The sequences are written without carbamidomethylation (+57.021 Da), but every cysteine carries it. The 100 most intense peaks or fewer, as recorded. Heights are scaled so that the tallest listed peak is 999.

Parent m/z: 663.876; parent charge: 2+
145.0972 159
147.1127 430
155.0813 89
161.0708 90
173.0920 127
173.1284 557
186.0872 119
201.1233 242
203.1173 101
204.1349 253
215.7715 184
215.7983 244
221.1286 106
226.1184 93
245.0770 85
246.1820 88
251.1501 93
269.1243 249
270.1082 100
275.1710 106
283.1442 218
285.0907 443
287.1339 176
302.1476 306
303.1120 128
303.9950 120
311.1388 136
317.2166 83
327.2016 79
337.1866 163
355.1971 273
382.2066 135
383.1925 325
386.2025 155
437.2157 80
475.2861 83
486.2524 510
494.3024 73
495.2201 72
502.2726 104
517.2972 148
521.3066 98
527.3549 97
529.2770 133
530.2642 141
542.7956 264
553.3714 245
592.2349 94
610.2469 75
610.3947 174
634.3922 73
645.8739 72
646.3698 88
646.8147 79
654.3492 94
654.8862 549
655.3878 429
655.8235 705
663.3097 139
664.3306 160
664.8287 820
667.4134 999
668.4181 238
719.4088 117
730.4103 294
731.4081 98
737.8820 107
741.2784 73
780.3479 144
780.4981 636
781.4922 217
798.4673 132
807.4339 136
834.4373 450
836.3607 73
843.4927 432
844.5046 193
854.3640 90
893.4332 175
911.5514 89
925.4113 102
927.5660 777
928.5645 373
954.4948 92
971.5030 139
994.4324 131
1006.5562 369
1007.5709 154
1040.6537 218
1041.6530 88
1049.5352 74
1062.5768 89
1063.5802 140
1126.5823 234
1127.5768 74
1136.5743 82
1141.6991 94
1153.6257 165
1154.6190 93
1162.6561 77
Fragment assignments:
  147.11 y1
  303.11 b3
  527.35 y5
  529.28 b5
  798.47 y8
  911.55 y9
  1049.54 b11-H2O
ID: AACLLDGVPVALK
Conf.: 90%
Modifications: only the fixed ones; Monoisotopic mass: 1325.7377 Da; Matched intensity: 5%; Bond coverage: 5 of 12; Species: Bos taurus; Neutral mass: 1325.737 Da; Order not shown by the fragments: A1-C3, D6-V8, P9-L12
Likely interfering peptide: EDLHDMLASLGK, 2+, precursor 664.83. Ions: y2 204.13, b2 245.08, y3 317.22, y5 475.29, b4 495.22, b5 610.25, y7 719.41, y8 834.44, b7 854.36, b8 925.41, y9 971.50

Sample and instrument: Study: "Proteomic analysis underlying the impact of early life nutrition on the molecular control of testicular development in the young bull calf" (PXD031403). The biological source of the sample is Bos taurus. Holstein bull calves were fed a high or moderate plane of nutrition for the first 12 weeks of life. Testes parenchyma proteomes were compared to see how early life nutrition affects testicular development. Sample details: material: testes parenchyma. Protease for the digest: trypsin. Mass spectrometer: Q Exactive. Fragmentation method: HCD.